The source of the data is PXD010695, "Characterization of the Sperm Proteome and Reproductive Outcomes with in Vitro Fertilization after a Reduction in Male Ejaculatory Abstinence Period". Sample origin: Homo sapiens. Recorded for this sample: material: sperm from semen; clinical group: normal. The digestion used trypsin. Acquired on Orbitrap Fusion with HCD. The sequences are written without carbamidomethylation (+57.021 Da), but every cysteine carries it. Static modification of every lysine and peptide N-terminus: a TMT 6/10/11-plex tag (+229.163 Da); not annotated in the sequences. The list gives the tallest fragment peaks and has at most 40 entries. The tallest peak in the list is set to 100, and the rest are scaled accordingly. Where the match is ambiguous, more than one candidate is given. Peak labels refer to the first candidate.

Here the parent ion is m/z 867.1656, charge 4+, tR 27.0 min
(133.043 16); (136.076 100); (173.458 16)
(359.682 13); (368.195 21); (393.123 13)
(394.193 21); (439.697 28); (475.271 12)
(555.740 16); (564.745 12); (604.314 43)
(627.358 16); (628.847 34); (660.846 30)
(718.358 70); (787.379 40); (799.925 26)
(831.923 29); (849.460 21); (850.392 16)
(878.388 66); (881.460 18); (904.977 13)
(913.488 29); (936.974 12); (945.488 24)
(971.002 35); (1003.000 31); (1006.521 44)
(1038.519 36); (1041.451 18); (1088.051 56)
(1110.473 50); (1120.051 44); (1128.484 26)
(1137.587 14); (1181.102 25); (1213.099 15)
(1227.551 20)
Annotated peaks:
immonium C(cam) 133.043
immonium Y 136.076
b3 475.271
b4 604.314
y5 627.358
y10-CH4SO++ 628.847
y10++ 660.846
b5 718.358
y13-CH4SO++ 799.925
y13++ 831.923
y14-CH4SO++ 849.460
a6 850.392
b6 878.388
y14++ 881.460
y15-CH4SO++ 913.488
y15-NH3++ 936.974
y15++ 945.488
y16-CH4SO++ 971.002
y16++ 1003.000
y17-CH4SO++ 1006.521
y17++ 1038.519
b7 1041.451
y18-CH4SO++ 1088.051
b8-H2O 1110.473
y18++ 1120.051
b8 1128.484
y20-CH4SO++ 1181.102
y20++ 1213.099
b9 1227.551
Assignment: ASSENCYSVYADQVNIDYLM[Oxidation]NRPQNLR (almost certain, 99%)
Precursor mass error: +1.2 ppm | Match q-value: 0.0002 | Source protein: A-kinase anchor protein 4 (AKAP4, Q5JQC9) | Observed mass: 3464.633 Da